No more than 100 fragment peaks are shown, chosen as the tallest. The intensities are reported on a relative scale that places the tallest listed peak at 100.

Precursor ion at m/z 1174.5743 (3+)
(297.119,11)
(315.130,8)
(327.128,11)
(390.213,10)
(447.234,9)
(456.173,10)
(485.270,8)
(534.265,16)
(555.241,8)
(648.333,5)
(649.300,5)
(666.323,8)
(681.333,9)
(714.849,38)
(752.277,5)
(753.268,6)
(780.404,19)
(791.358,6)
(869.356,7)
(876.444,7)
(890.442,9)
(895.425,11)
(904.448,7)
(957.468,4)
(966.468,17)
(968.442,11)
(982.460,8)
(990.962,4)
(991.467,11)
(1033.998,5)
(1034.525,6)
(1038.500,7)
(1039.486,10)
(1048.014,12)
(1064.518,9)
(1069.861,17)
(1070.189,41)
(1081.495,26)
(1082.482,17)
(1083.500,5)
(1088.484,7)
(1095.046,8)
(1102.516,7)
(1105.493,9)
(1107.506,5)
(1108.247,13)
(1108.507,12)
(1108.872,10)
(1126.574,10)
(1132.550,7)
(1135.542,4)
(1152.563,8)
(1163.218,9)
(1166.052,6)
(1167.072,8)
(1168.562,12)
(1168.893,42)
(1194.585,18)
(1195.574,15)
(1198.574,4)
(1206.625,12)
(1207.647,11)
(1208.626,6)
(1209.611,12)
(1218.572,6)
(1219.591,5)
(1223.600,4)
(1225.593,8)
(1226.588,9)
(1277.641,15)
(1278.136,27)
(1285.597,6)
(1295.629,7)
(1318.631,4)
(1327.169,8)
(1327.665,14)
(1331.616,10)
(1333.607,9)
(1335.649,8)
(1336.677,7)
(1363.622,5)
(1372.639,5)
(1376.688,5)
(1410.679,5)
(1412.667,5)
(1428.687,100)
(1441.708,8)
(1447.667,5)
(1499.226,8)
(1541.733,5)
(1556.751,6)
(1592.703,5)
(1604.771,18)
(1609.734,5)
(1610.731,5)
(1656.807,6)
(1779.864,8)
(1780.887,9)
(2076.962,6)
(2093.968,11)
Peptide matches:
* EANPNDEVVHIDLYKENIPHIDADVFSGWGK (99%)
Modifications: none | Elemental formula: C158H233N41O51 | Precursor mass error: +3.2 ppm | Bond coverage: 21 of 30 | Species: Bacillus atrophaeus | Observed mass: 3520.701 Da | Order not shown by the fragments: E1-N3, P4-E7, K15-N17, W29-K31
Peak labels: 297.12 = b3-H2O | 315.13 = b3 | 327.13 = PND internal | 390.21 = y3 | 447.23 = y4 | 456.17 = PNDE internal | 485.27 = KENI internal | 534.27 = y5 | 555.24 = PNDEV internal | 666.32 = y12(2+) | 681.33 = y6 | 714.85 = y13(2+) | 752.28 = b7-H2O | 753.27 = b7-NH3 | 780.40 = y7 | 869.36 = b8 | 895.43 = y8 | 966.47 = y9 | 968.44 = b9 | 982.46 = b17-NH3(2+) | 990.96 = b17(2+) | 1038.50 = y18(2+) | 1069.86 = y28(3+) | 1070.19 = y28(3+) M+1 | 1081.50 = y10 | 1088.48 = b10-NH3 | 1095.05 = y19(2+) | 1105.49 = b10 | 1152.56 = y20(2+) | 1168.56 = precursor-H2O(3+) | 1168.89 = precursor-NH3(3+) | 1194.59 = y11 | 1218.57 = b11 | 1277.64 = y22(2+) | 1278.14 = y22(2+) M+1 | 1327.17 = y23(2+) | 1327.67 = y23(2+) M+1 | 1331.62 = y12 | 1333.61 = b12 | 1376.69 = y24(2+) | 1410.68 = y13-H2O | 1412.67 = b25-NH3(2+) | 1428.69 = y13 | 1592.70 = b14-NH3 | 1609.73 = b14 | 1610.73 = b14 M+1 | 2076.96 = b18-NH3

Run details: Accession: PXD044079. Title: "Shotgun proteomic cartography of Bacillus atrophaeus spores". This one is from Bacillus atrophaeus ATCC 9372. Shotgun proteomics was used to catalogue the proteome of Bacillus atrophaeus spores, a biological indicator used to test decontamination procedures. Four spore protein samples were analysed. Conditions of this sample: strain: ATCC 9372; material: spores; extract: SDS-PAGE single band, trypsin digest. The proteins underwent trypsin digestion. Measurements were performed with Q Exactive HF as the instrument.